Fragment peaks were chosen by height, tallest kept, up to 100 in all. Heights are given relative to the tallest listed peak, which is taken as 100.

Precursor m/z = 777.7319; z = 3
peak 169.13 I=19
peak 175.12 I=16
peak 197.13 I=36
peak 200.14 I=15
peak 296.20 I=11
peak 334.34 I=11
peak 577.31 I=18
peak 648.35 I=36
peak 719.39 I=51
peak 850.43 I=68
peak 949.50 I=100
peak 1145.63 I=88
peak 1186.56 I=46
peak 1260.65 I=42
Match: GGHGSRPHATIDPVVMAAATVMR
Certainty: 90%
Mods: none | Formula: C98H163N33O29S2 | Theoretical neutral mass: 2330.1736 Da | Precursor error: +0.1 ppm | Cleavages seen: 8 of 22 | Precursor neutral mass: 2330.174 Da | Order not fixed by the main ion series: G1-I11, P13-V14, A19-M22
Explained peaks: y1 = 175.12 | y5 = 577.31 | y6 = 648.35 | y7 = 719.39 | y8 = 850.43 | y9 = 949.50 | y11 = 1145.63 | y12 = 1260.65 | b12 = 1186.56 | internal-PV-CO = 169.13 | internal-PV = 197.13 | internal-PVV = 296.20

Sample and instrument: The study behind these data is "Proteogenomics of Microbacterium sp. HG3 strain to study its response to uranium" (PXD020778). Species: Microbacterium sp. Experimental condition: strain: HG3. Digestion was done with trypsin. The mass spectrometer was Q Exactive HF.